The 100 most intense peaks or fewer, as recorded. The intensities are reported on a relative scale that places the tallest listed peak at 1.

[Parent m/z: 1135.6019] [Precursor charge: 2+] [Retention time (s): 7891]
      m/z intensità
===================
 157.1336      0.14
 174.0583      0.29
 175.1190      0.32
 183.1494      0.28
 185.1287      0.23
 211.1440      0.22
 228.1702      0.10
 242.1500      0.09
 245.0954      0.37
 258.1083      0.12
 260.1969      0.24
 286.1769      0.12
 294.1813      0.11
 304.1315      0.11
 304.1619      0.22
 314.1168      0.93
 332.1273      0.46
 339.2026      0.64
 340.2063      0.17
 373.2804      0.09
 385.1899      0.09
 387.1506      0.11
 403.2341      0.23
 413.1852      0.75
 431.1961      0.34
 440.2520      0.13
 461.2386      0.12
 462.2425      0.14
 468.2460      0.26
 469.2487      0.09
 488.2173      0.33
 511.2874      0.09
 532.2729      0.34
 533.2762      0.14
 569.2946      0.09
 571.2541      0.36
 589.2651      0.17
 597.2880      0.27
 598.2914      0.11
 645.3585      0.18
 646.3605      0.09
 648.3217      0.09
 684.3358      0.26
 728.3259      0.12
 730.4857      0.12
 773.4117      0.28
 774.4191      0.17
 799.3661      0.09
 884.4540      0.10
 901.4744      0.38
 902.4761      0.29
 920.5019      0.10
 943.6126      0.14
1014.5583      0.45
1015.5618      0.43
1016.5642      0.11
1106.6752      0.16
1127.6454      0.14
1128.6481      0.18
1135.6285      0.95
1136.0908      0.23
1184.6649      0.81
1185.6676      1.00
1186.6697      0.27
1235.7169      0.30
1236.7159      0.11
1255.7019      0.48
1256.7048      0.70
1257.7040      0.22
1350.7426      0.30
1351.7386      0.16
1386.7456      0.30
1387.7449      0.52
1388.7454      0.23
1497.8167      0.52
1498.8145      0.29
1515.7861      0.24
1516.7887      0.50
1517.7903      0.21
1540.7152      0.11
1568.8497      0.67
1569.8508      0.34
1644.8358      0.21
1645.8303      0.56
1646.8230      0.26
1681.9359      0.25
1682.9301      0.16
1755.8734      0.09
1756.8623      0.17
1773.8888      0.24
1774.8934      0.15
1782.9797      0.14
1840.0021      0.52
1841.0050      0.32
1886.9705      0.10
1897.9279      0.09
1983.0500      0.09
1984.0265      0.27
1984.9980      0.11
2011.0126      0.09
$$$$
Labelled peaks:
260.1969: y2+
373.2804: y3+
730.4857: y6+
943.6126: y8+
1106.6752: y9+
1235.7169: y10+
1350.7426: y11+
1497.8167: y12+
1568.8497: y13+
1681.9359: y14+
1782.9797: y15+
1840.0021: y16+
920.5019: y16++
174.0583: b1+
245.0954: b2+
332.1273: b3+
431.1961: b4+
488.2173: b5+
589.2651: b6+
1540.7152: b14+
1897.9279: b17+
2011.0126: b18+
314.1168: b3-H2O+
413.1852: b4-H2O+
571.2541: b6-H2O+
684.3358: b7-H2O+
304.1315: a3+
286.1769: int(TLA)
1236.7159: y10+ M+1
1351.7386: y11+ M+1
1498.8145: y12+ M+1
1569.8508: y13+ M+1
1682.9301: y14+ M+1
1841.0050: y16+ M+1
Likeliest peptide: (+42.01)-MASVGTLAFDEYGRPFLIIK, secure
Elemental formula: C106H164N24O29S
Calculated monoisotopic mass: 2269.1817 Da
Matched intensity: 37%
Species: Mus musculus
Residues whose order the peaks leave open: G13-R14, P15-L17, I19-K20

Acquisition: Sample origin: Mus musculus. Conditions of this sample: genotype: wild type. For digestion, trypsin was used. Acquired with HCD fragmentation.